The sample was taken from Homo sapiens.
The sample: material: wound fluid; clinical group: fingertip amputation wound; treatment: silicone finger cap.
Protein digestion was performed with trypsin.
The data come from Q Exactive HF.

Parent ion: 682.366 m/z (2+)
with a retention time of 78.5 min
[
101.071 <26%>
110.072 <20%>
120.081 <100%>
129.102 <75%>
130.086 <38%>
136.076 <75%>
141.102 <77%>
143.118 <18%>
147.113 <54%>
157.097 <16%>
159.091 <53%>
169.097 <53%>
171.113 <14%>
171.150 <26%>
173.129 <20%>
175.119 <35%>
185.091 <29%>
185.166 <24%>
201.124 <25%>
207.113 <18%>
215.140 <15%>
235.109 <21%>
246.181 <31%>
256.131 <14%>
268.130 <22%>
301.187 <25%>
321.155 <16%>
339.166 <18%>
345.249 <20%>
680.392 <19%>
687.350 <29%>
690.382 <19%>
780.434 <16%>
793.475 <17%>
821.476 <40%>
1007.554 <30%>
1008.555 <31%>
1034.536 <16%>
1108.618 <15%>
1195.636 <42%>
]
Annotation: 147.113 (y1 +K), 246.181 (y2 +V), 345.249 (y3 +V), 821.476 (y7), 1007.554 (y8 +W), 1195.636 (y10 +ST), 169.097 (b2 +AP), 256.131 (b3 +S), 129.102 (y1-H2O), 130.086 (y1-NH3), 690.382 (y6-H2O), 339.166 (b4-H2O), 141.102 (a2), 157.097 (internal PS-CO), 185.091 (internal PS), 207.113 (internal AY-CO), 235.109 (internal AY), 136.076 (imm Y), 159.091 (imm W), 1008.555 (y8 iso1)
First choice: APSTWLT[Formyl]AYVVK 70%
Measured neutral mass: 1362.717 Da